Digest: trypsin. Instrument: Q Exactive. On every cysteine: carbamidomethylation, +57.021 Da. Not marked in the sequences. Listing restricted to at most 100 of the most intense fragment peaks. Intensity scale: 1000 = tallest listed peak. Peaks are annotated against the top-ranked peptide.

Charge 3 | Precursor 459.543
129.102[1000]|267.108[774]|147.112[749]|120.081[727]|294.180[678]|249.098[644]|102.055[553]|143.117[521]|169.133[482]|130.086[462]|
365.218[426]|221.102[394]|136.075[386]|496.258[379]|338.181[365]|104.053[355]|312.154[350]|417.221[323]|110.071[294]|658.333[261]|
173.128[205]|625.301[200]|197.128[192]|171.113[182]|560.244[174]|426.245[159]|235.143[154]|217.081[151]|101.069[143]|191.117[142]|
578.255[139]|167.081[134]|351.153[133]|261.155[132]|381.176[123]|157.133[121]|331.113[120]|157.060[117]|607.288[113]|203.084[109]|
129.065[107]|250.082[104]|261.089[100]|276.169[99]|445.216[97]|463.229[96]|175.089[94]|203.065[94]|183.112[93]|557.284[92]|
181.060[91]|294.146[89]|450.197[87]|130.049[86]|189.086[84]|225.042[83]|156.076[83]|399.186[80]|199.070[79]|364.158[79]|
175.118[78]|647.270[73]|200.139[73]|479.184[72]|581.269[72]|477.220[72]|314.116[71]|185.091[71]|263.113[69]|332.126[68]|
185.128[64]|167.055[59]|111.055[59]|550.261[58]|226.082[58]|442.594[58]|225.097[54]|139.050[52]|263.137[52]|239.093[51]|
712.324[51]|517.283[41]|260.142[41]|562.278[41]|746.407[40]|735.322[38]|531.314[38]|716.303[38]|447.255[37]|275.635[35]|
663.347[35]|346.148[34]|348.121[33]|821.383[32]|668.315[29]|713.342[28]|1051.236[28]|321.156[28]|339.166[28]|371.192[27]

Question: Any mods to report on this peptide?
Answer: No, none to report.

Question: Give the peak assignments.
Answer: 147.11 is y1 | 294.18 is y2 | 365.22 is y3 | 183.11 is y3++ | 496.26 is y4 | 625.30 is y5 | 267.11 is b2 | 364.16 is b3 | 463.23 is b4 | 578.26 is b5 | 129.10 is y1-H2O | 130.09 is y1-NH3 | 276.17 is y2-H2O | 607.29 is y5-H2O | 249.10 is b2-H2O | 346.15 is b3-H2O | 445.22 is b4-H2O | 560.24 is b5-H2O | 647.27 is b6-H2O | 102.06 is a1 | 550.26 is a5 | 169.13 is internal PV-CO | 175.09 is internal MA-CO | 189.09 is internal SE-CO | 197.13 is internal PV | 199.07 is internal SE-H2O | 203.07 is internal DS | 203.08 is internal MA | 217.08 is internal SE | 261.09 is internal EM | 312.15 is internal PVD | 314.12 is internal EMA-H2O | 332.13 is internal EMA | 348.12 is internal SEM | 399.19 is internal PVDS | 104.05 is imm M | 110.07 is imm H | 120.08 is imm F

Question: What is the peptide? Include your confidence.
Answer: EHPVDSSEMAFK (99%)

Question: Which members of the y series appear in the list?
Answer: y1, y2, y3, y4 and y5.

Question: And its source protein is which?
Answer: Elongation factor G (HMPREF9195_01723, A0AA87TE98, Treponema medium), residues 563 to 574 (not unique: other genes encoding it, 1).

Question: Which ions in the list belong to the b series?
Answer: b2, b3, b4 and b5.

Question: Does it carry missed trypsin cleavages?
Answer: Zero missed sites.